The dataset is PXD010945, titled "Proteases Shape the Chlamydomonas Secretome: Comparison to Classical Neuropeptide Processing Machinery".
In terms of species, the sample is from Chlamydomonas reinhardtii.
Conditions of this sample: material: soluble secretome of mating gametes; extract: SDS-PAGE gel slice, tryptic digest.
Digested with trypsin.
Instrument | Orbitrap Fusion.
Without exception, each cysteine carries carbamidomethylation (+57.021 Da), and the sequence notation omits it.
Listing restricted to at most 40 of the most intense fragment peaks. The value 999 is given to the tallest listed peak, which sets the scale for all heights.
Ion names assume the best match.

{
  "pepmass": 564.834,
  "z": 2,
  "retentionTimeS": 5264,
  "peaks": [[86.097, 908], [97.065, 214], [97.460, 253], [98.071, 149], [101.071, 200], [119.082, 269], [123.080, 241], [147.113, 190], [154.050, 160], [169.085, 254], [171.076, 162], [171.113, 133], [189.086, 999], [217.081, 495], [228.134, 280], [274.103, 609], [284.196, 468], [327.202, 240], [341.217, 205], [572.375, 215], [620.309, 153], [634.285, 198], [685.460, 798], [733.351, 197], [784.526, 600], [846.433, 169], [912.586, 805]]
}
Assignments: 86.097 (Imm-L/I), 147.113 (y1), 171.113 (int. AV), 189.086 (a2), 217.081 (b2), 228.134 (int. IN), 274.103 (b3), 284.196 (int. AVI), 327.202 (int. VIN), 341.217 (int. INL), 572.375 (y5), 685.460 (y6), 784.526 (y7), 912.586 (y9)
Putative IDs:
1. SEGAVINLVVK	very strong, 99%
Chemical formula: C50H89N13O16
Calculated mass: 1127.6550 Da
Source protein: Small ubiquitin-related modifier (CHLRE_16g675749v5, A8J3A7)
Taxon: Chlamydomonas reinhardtii
Observed mass: 1127.653 Da